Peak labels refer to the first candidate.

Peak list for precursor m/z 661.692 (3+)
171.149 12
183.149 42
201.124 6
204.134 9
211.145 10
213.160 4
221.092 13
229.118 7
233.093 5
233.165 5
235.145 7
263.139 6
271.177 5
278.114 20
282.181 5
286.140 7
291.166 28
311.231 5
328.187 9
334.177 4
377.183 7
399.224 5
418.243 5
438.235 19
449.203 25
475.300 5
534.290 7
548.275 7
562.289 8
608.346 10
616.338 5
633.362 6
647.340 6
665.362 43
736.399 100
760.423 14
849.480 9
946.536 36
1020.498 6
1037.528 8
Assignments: 204.13 = y2 +GK | 291.17 = y3 +S | 438.24 = y4 +F | 608.35 = y6 +GL | 665.36 = y7 +G | 736.40 = y8 +A | 849.48 = y9 +I | 946.54 = y10 +P | 221.09 = b2 +YG | 334.18 = b3 +L | 449.20 = b4 +D | 562.29 = b5 +I | 760.42 = b7 +VV | 1037.53 = b9 +YN | 534.29 = y5-17 | 1020.50 = b9-17 | 183.15 = internal PI-28 | 201.12 = internal LD-28 | 211.15 = internal PI | 213.16 = internal IV | 229.12 = internal LD | 235.15 = internal VY-28 | 263.14 = internal VY | 278.11 = internal YN | 282.18 = internal PIA | 286.14 = internal GLD | 328.19 = internal DIV | 377.18 = internal VYN | 399.22 = internal GLDI
Plausible peptides: {"YGLDIVVYNPIAGGLFSGK": "99%"}
PTMs: none
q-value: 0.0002

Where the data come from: Material from Verticillium dahliae JR2 was analysed. Conditions of this sample: strain: JR2; material: mycelium; medium: potato dextrose medium; time: 5 days growth; extract: GFP-Trap pull-down eluate. The digesting enzyme was trypsin. The mass spectrometer was Q Exactive HF. Peaks come from MaxQuant's processed lists, in which most multiply charged fragments are given as 1+.